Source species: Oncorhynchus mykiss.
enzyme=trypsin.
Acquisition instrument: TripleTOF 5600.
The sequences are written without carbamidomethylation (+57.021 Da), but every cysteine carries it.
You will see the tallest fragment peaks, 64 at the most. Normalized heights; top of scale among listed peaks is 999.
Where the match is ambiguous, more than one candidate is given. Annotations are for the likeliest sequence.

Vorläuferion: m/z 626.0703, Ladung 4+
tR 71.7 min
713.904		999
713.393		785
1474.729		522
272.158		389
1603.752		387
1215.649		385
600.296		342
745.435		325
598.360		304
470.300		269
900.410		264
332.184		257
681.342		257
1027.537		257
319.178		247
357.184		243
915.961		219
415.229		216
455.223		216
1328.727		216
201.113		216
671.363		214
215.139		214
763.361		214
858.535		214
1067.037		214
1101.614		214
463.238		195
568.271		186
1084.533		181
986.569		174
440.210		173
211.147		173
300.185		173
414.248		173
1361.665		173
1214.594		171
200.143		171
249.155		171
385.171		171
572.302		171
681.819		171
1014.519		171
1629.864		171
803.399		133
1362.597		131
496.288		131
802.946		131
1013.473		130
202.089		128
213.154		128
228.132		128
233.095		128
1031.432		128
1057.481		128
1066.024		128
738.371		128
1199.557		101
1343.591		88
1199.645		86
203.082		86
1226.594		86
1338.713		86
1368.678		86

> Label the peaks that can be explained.
y4 463.238, y5 +H 600.296, y6 +Y 763.361, y7 +H 900.410, y9 +AL 1084.533, y11 +YN 1361.665, y12 +L 1474.729, y13 +E 1603.752, y15²⁺ +NI 915.961, y18²⁺ +SNV 1066.024, b3 +SAL 272.158, b6 +VSN 572.302, b7 +V 671.363, b10 +NIE 1027.537

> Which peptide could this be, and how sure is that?
SALVSNVNIELYNALHYHMANK [very strong, 99%]